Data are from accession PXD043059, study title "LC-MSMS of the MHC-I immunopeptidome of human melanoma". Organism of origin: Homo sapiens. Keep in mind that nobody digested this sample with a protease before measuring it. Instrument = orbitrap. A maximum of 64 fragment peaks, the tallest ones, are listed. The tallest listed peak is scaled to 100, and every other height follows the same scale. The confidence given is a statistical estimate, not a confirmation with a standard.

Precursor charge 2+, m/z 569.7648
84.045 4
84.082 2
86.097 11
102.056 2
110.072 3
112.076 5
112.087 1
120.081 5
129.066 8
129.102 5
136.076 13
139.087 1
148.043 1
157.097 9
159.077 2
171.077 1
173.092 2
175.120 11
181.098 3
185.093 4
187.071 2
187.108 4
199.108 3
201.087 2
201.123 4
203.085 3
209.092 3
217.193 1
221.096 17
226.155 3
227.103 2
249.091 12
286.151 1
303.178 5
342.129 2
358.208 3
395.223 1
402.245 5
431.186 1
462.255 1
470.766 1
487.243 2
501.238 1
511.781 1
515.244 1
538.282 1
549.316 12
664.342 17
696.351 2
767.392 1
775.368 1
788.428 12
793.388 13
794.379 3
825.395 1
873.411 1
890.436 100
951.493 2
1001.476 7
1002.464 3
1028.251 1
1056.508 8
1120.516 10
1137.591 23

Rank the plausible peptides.
M[Oxidation]TPEDFVQR 99%

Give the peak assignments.
y(1) 175.120
y(2) 303.178
y(3) 402.245
y(4) 549.316
y(5) 664.342
y(6) 793.388
y(7) 890.436
b(2) 249.091
y(2)-NH3 286.151
y(6)-H2O 775.368
y(7)-NH3 873.411
y(8)-H2O++ 487.243
b(2)-CH4SO 185.093
a(2) 221.096
int(TP-H2O) 181.098
int(TP) 199.108
int(PE-H2O) 209.092
int(PE) 227.103
int(PED) 342.129
imm E-H2O 84.045
imm E 102.056
imm R-NH3 112.087
imm F 120.081

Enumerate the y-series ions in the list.
y1, y2, y3, y4, y5, y6 and y7.